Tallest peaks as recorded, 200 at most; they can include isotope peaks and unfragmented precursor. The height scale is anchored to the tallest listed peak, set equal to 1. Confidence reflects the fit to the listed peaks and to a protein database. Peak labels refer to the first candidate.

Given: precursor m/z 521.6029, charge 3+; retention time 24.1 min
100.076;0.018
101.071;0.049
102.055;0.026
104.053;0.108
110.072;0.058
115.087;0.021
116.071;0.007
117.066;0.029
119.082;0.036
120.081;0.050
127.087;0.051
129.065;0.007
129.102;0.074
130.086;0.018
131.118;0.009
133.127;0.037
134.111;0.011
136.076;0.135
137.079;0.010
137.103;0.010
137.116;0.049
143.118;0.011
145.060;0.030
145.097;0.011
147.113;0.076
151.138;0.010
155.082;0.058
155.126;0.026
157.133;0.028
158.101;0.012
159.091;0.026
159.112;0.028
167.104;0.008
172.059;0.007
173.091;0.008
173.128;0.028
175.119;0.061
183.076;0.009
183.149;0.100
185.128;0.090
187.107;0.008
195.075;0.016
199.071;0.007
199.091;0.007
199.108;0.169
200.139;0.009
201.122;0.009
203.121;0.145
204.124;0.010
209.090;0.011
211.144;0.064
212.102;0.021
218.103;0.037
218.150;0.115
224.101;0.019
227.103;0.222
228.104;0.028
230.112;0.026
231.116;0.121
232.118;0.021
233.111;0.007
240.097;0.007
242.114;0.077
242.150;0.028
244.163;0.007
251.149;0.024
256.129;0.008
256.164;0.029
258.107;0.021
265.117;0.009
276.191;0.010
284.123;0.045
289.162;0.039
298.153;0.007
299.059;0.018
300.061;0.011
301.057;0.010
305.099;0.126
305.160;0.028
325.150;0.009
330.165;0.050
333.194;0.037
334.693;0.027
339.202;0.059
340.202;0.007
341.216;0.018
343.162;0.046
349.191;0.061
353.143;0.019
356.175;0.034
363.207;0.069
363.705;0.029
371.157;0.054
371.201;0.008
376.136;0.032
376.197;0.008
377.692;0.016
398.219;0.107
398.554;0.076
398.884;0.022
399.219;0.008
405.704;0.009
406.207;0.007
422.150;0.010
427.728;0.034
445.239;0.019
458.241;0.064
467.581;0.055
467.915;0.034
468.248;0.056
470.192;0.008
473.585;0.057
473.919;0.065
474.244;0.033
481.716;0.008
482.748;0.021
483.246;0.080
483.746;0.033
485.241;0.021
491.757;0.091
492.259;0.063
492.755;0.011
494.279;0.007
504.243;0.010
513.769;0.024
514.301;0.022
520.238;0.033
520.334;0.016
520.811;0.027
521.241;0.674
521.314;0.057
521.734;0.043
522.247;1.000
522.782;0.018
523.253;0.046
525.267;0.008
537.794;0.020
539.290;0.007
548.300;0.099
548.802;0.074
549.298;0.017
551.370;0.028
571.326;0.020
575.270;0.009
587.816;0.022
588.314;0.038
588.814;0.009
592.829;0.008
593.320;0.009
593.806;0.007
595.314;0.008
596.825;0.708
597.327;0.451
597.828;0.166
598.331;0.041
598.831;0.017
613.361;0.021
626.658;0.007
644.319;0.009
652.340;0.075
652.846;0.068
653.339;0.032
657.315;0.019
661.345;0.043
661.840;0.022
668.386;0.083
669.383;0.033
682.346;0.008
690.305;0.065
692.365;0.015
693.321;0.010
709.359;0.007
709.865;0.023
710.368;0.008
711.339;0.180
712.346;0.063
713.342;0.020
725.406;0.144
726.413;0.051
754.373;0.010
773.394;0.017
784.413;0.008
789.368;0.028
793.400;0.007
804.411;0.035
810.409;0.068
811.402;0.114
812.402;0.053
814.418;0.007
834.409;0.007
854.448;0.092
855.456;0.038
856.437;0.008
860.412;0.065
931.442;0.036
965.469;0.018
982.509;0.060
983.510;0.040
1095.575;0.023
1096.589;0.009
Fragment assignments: Imm-Q at 101.07, Imm-E at 102.06, a2 at 117.07, b2 at 145.06, y1 at 175.12, int(GPG) at 212.10, b3-H2O at 224.10, b3 at 242.11, int(GPE) at 284.12, y3 at 289.16, y7 2+ at 334.69, int(PLQ) at 339.20, int(PLQ) 13C at 340.20, a4 at 343.16, b4-H2O at 353.14, y8 2+ at 363.21, y8 2+ 13C at 363.71, b4 at 371.16, y9 2+ at 427.73, int(EPLQ) at 468.25, y14 3+ at 473.59, y14 3+ 13C at 473.92, y10-H2O 2+ at 482.75, y10-NH3 2+ at 483.25, y10-NH3 2+ 13C at 483.75, y10 2+ at 491.76, y10 2+ 13C at 492.26, y5 at 514.30, int(PLQEG) at 525.27, y11-H2O 2+ at 539.29, y11 2+ at 548.30, y11 2+ 13C at 548.80, y6 at 571.33, y12-H2O 2+ at 587.82, y12-NH3 2+ at 588.31, y12-NH3 2+ 13C at 588.81, y12 2+ at 596.83, y12 2+ 13C at 597.33, y12 2+ 13C2 at 597.83, y12 2+ 13C3 at 598.33, y13-H2O 2+ at 652.34, y13-H2O 2+ 13C at 652.85, y13 2+ at 661.35, y7 at 668.39, y7 13C at 669.38, b7 at 709.36, y14 2+ at 709.87, y14 2+ 13C at 710.37, y8 at 725.41, y8 13C at 726.41, y9 at 854.45, y9 13C at 855.46, y10-NH3 at 965.47, y10 at 982.51, y10 13C at 983.51, y11 at 1095.58
Best match: SGPEPLQEGPGPKGGR
Confidence: confident
Modifications: none; Elemental formula: C66H107N21O23; Bonds covered: 12 of 15; From protein: Coronin-7 (CORO7, P57737); Position in protein: 668-683; Taxon: Homo sapiens

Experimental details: In terms of species, the sample is from Homo sapiens. Sample conditions: extract: whole proteome; method: triplex SILAC (light/medium/heavy), basic reversed-phase fractionation, Q Exactive; silac mix: light DMSO, medium lenalidomide 1 uM, heavy lenalidomide 10 uM; fraction: 09. Cleavage enzyme: trypsin. Spectra were acquired by HCD fragmentation.